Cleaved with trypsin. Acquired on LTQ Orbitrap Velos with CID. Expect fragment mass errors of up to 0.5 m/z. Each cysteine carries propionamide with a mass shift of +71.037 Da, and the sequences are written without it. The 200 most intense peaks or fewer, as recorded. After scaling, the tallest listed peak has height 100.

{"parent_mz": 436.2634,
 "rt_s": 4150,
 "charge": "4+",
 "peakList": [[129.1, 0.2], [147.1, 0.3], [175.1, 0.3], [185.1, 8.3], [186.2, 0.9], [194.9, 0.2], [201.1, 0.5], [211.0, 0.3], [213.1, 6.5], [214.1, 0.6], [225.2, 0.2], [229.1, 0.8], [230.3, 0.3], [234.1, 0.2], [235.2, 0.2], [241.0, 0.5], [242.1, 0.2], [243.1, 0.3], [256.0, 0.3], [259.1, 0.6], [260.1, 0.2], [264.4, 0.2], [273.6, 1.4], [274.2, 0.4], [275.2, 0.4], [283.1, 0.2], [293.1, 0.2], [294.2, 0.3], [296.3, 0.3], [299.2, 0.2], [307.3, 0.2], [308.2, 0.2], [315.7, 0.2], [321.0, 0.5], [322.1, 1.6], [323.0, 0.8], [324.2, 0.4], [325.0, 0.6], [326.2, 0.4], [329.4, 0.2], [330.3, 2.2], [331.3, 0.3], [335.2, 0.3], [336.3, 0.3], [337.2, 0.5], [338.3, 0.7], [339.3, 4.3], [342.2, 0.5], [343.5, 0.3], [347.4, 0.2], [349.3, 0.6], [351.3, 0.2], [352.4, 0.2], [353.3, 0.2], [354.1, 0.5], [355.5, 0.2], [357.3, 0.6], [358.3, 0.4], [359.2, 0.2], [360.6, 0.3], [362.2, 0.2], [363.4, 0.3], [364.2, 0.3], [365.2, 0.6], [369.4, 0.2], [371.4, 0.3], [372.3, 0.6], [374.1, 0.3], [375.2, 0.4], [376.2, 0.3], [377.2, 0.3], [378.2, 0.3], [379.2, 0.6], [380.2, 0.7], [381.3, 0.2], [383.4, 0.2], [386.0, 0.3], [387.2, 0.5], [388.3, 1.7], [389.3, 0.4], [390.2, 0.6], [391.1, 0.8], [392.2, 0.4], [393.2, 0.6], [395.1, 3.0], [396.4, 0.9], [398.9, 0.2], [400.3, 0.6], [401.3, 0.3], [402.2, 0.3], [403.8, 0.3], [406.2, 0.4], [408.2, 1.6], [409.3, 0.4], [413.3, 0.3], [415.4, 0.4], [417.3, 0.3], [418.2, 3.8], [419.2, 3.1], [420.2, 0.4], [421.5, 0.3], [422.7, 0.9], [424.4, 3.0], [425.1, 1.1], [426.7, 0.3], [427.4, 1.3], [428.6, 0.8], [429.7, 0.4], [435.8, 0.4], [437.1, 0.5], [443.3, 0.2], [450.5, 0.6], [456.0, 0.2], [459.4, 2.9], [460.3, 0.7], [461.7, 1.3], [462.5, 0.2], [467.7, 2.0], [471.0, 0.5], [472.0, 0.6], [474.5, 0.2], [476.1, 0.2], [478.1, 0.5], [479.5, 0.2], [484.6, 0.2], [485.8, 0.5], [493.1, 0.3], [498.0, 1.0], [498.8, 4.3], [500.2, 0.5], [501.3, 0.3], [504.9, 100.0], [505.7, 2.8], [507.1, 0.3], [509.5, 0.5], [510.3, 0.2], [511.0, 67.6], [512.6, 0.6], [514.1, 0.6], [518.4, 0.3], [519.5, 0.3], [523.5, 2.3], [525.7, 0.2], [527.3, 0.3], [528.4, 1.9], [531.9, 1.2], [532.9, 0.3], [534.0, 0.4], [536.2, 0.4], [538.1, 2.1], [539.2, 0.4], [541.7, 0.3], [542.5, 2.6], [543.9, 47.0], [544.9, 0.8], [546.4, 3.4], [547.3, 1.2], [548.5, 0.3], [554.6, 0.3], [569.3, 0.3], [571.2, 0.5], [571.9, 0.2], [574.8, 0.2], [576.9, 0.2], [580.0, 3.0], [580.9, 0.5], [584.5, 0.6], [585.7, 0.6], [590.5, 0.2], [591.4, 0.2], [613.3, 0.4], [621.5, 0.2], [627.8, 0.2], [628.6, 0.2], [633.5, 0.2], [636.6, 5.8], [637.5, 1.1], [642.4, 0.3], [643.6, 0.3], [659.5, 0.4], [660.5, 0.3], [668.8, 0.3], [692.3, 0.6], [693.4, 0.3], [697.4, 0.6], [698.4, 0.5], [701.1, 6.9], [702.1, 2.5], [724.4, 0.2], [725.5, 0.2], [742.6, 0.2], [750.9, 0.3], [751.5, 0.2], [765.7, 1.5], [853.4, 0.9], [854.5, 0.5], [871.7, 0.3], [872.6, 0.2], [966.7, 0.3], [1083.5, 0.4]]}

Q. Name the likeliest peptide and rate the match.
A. LVEEIIKEELSALKK 99%

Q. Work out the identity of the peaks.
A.
- y5, 546.4
- y6^2, 330.3
- y7^2, 395.1
- y9^2, 523.5
- y10^2, 580.0
- y11^2, 636.6
- y12^2, 701.1
- y13^3, 511.0
- y14^3, 543.9
- b2, 213.1
- b9^2, 542.5
- y13-18^3, 504.9
- a2, 185.1
- y5 M+1, 547.3